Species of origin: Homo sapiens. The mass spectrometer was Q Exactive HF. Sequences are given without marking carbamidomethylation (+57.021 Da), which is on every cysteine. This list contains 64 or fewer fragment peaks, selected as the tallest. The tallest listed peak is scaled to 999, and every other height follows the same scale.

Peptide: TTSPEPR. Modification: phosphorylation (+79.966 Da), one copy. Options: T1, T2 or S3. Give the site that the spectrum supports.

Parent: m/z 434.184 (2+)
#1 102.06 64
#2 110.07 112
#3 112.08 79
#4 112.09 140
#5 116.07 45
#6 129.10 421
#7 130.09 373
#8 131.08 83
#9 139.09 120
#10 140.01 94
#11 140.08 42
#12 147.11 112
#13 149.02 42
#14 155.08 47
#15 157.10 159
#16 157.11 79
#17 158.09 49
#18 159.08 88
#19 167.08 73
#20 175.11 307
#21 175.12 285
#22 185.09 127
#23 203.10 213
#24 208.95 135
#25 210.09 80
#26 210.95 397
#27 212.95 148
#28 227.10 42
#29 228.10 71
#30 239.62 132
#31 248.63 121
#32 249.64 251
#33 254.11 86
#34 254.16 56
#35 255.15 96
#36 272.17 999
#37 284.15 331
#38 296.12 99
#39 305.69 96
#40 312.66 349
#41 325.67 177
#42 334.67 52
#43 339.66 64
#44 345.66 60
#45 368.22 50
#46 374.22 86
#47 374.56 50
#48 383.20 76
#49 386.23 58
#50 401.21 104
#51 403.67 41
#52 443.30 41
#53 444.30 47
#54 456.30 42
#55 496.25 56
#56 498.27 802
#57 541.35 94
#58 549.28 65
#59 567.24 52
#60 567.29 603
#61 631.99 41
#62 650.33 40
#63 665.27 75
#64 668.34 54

The site is S3: TTS(ph)PEPR. Compatible with b2 at 203.10 and y5 at 665.27: S3. Not compatible: T2. b2 at 203.10 and y5 at 665.27: consistent with S3, not with T1.

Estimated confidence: 99%
Identified fragments: 102.06 [imm E] | 112.09 [imm R-17] | 157.11 [y1-18] | 158.09 [y1-17] | 175.11 [a2] | 175.12 [y1] | 185.09 [b2-18] | 203.10 [b2] | 227.10 [internal-PE] | 249.64 [y4^2] | 254.16 [y2-18] | 255.15 [y2-17] | 272.17 [y2] | 284.15 [y5-98^2] | 334.67 [y6-98^2] | 383.20 [y3-18] | 401.21 [y3] | 498.27 [y4] | 567.29 [y5-98] | 665.27 [y5] | 668.34 [y6-98]